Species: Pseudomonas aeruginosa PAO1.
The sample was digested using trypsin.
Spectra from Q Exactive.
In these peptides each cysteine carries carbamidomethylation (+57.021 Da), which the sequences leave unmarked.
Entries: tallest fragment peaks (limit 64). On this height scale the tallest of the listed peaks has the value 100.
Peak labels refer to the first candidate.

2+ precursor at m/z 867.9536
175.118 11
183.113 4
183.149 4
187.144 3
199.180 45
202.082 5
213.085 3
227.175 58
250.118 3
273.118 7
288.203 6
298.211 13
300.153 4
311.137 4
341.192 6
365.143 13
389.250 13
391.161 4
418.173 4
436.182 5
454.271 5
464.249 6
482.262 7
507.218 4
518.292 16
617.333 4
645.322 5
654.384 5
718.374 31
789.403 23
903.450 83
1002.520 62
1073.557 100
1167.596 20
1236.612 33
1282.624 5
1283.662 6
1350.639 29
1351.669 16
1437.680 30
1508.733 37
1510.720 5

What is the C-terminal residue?
Arginine (R).

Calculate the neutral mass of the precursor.
Neutral mass: 1733.893 Da; formula: (m/z − 1.00728) × 2.

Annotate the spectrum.
1073.557	y10
903.450	y8
1002.520	y9
227.175	b2
199.180	a2
1508.733	y14
1236.612	y11
718.374	y6
1437.680	y13
789.403	y7
518.292	y4
298.211	b3
389.250	y3
365.143	int. SNY
175.118	y1
482.262	b5-NH3
273.118	int. ASN
288.203	y2
436.182	int. ASNY
645.322	b6-NH3
202.082	int. SN

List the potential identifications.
{"LLASNYAVNAAEETLR": "99%"}

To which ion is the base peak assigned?
The identity of the m/z 1073.557 peak is y10: the last 10 residues (AVNAAEETLR), charge 1+.